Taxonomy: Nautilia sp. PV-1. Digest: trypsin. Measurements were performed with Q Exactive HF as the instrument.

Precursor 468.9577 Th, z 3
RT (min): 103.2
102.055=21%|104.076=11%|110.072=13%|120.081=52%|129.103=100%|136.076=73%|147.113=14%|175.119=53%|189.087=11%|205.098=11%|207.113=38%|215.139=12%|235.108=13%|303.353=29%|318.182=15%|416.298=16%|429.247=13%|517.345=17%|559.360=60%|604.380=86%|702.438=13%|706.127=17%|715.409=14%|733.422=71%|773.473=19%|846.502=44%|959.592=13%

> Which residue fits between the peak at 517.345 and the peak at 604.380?
Spacing 87.035 -> serine (S), residue mass 87.032.

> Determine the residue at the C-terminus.
It is arginine (R).

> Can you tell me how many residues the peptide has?
Peptide length = 12 residues.

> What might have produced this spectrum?
- KGFIILESTLKR: confident

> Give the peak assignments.
y5: 604.38
y6: 733.42
b5: 559.36
y1: 175.12
imm(F): 120.08
y7: 846.50
imm(E): 102.06
y4: 517.35
y3: 416.30
internal GFI: 318.18
y6-H2O: 715.41
b4-NH3: 429.25
y8: 959.59
internal TL: 215.14
internal ST: 189.09
internal GF: 205.10

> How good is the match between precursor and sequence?
The deviation from the calculated m/z of 468.9573 is +0.9 ppm.